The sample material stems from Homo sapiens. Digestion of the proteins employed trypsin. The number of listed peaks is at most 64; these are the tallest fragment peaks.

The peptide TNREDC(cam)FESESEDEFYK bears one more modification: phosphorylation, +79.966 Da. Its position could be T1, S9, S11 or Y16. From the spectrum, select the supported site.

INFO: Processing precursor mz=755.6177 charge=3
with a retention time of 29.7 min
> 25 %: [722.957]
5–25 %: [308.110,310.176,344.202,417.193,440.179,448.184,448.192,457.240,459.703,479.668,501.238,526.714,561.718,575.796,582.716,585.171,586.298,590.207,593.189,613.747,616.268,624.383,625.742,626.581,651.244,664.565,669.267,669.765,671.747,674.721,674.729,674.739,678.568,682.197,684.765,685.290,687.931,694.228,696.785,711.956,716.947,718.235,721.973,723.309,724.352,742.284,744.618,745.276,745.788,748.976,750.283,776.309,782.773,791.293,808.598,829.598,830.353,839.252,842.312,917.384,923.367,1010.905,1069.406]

b_10(2+) at 674.729 and y_7 at 917.384 can be matched with the modification on S9, but not with it on S11. Compatible with y_2 at 310.176, y_3 at 457.240 and y_6 at 830.353: S9. Not compatible: Y16. Looking at b_4 at 501.238, b_8(2+) at 526.714 and y_10(2+) at 671.747, the match is with S9, not with T1. site: S9 | peptide: TNREDC(cam)FES(ph)ESEDEFYK.

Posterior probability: 0.99
Ions assigned: 310.176 y_2 | 344.202 a_3 | 440.179 int. EFY | 457.240 y_3 | 501.238 b_4 | 526.714 b_8(2+) | 586.298 y_4 | 616.268 b_5 | 625.742 b_10-H3PO4(2+) | 669.267 b_11-H3PO4(2+) | 669.765 b_11-H3PO4(2+) isotope | 671.747 y_10(2+) | 674.729 b_10(2+) | 718.235 b_11(2+) | 722.957 parent-H3PO4(3+) | 745.276 y_11(2+) | 776.309 b_6 | 782.773 b_12(2+) | 791.293 b_13-H3PO4(2+) | 830.353 y_6 | 917.384 y_7 | 923.367 b_7